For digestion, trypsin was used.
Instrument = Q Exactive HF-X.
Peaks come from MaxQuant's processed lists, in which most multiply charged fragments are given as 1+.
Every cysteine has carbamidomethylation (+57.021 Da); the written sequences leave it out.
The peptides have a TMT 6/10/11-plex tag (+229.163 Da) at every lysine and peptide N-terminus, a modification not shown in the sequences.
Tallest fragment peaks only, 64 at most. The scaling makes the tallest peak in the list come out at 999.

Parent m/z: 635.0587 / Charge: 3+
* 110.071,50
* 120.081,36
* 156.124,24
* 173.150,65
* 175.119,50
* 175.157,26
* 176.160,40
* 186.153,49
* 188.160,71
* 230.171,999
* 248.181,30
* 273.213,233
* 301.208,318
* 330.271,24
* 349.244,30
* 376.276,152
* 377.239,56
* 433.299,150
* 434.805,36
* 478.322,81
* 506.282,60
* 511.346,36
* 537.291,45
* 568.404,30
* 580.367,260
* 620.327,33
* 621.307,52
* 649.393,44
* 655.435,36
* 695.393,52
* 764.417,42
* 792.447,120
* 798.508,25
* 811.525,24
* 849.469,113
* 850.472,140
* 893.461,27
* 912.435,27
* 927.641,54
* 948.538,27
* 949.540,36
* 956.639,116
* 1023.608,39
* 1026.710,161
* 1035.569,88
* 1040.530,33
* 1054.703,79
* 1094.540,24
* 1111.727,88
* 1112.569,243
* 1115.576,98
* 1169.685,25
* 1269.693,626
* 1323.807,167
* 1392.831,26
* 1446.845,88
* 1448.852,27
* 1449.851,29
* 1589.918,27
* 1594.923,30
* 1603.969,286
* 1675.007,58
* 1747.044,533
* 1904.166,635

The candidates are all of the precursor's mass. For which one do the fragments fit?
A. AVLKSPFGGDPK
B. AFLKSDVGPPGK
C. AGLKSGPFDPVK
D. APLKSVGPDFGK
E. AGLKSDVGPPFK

Select D (APLKSVGPDFGK).

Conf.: 99%
Matched peaks: 120.081 -> immonium F | 230.171 -> cleaved tag | 273.213 -> a1 | 301.208 -> b1 | 376.276 -> y1 | 433.299 -> y2 | 434.805 -> b4^2 | 478.322 -> b5^2 | 511.346 -> b3 | 568.404 -> internal PLK | 580.367 -> y3 | 655.435 -> internal PLKS | 695.393 -> y4 | 792.447 -> y5 | 811.525 -> internal PLKSVG | 849.469 -> y6 | 948.538 -> y7 | 1026.710 -> a6 | 1035.569 -> y8 | 1054.703 -> b6 | 1111.727 -> b7 | 1323.807 -> b9 | 1392.831 -> y9